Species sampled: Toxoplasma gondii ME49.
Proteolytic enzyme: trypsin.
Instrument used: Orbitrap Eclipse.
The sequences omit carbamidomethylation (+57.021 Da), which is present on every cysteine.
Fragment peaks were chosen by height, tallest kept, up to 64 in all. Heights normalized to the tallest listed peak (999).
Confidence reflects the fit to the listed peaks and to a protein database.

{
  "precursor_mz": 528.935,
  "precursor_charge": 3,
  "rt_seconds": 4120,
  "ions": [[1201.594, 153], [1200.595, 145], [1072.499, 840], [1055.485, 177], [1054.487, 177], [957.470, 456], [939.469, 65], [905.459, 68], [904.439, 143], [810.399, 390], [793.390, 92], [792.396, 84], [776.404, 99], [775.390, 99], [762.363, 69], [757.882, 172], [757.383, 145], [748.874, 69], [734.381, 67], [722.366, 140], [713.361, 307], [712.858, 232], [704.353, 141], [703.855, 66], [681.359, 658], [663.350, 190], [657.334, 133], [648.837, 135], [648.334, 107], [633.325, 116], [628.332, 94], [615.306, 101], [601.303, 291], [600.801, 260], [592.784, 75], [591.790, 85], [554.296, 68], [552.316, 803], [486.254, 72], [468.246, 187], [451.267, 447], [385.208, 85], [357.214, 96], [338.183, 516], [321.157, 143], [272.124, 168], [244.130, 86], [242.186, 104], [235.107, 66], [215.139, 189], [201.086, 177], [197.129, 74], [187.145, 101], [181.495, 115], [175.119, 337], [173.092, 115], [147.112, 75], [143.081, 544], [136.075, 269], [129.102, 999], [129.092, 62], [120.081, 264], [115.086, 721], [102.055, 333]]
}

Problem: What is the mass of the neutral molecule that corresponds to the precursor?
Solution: By the relation M = (m/z − 1.00728) × 3, M is 1583.783 Da.

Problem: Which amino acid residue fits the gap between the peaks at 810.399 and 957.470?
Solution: The gap comes to 147.071. The residue that fits is phenylalanine (F), residue mass 147.068.

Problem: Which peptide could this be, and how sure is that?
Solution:
1) AAELKDFEETLYR (99%)

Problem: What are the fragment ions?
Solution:
imm. E	102.06
a2	115.09
imm. F	120.08
imm. Y	136.08
b2	143.08
internal-AE-CO	173.09
y1	175.12
internal-TL-CO	187.15
internal-TL-H2O	197.13
internal-AE	201.09
internal-TL	215.14
internal-LK	242.19
a3	244.13
b3	272.12
y2-NH3	321.16
y2	338.18
a4	357.21
b4	385.21
y3	451.27
internal-ELKD	486.25
y4	552.32
y9-H2O++	591.79
y9++	600.80
y9++ isotope	601.30
b11-H2O++	615.31
b6	628.33
y10-H2O++	648.33
y10-H2O++ isotope	648.84
y10++	657.33
y5-H2O	663.35
y5	681.36
y11-H2O++	712.86
y11-H2O++ isotope	713.36
y12-NH3++	748.87
y12++	757.38
y12++ isotope	757.88
b7	775.39
y6-H2O	792.40
y6	810.40
b8	904.44
y7-H2O	939.47
y7	957.47
y8-H2O	1054.49
y8-H2O isotope	1055.49
y8	1072.50
y9	1200.60
y9 isotope	1201.59

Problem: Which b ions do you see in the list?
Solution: b2, b3, b4, b6, b7 and b8.

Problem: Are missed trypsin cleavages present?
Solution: 1 in total, after K5.

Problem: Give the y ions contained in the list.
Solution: y1, y2, y3, y4, y5, y6, y7, y8, y9, y10 and y12.

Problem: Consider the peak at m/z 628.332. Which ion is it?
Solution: m/z: 628.332 | Ion: b6 | Description: the first 6 residues (AAELKD), charge 1+